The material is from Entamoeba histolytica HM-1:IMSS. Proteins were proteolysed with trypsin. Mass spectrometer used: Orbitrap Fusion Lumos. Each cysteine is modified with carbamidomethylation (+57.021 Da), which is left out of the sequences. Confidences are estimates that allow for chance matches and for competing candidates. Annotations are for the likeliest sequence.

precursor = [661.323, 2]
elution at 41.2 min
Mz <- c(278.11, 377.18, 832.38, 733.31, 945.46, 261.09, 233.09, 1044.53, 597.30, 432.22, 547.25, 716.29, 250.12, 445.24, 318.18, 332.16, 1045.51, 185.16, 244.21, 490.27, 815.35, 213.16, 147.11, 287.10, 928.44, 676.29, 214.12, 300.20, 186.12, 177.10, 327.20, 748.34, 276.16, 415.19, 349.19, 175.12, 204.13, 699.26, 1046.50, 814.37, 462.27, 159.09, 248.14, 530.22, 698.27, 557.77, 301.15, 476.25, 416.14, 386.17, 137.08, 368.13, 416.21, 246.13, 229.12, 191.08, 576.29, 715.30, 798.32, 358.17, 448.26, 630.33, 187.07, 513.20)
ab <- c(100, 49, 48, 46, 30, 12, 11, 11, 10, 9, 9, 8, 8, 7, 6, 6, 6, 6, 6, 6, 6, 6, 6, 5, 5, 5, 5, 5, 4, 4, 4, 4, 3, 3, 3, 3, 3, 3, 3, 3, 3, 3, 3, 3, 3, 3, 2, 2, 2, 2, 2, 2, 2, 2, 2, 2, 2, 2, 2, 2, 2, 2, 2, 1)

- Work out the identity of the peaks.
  {"b(2)": 278.11, "b(3)": 377.18, "y(8)": 832.38, "y(7)": 733.31, "y(9)": 945.46, "b(2)-NH3": 261.09, "y(10)": 1044.53, "y(4)": 432.22, "y(5)": 547.25, "y(7)-NH3": 716.29, "a(2)": 250.12, "y(3)": 318.18, "internal VI-CO": 185.16, "b(4)": 490.27, "y(8)-NH3": 815.35, "internal VI": 213.16, "y(1)": 147.11, "y(9)-NH3": 928.44, "y(6)": 676.29, "internal NV": 214.12, "y(2)-H2O": 186.12, "internal NVI": 327.20, "y(4)-NH3": 415.19, "a(3)": 349.19, "y(2)": 204.13, "y(8)-H2O": 814.37, "a(4)": 462.27, "y(5)-NH3": 530.22, "y(3)-NH3": 301.15, "internal GEDN": 416.14, "y(7)-H2O": 715.30, "internal GE": 187.07}

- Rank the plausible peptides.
  YNVIVGEDNNGK - very high, 99%

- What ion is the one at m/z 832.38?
  Peak m/z 832.38 -> y(8): the last 8 residues (VGEDNNGK), charge 1+.

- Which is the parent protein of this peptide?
  Glucosamine 6-phosphate N-acetyltransferase (EHI_186340, C4LVN5), residues 61 to 72.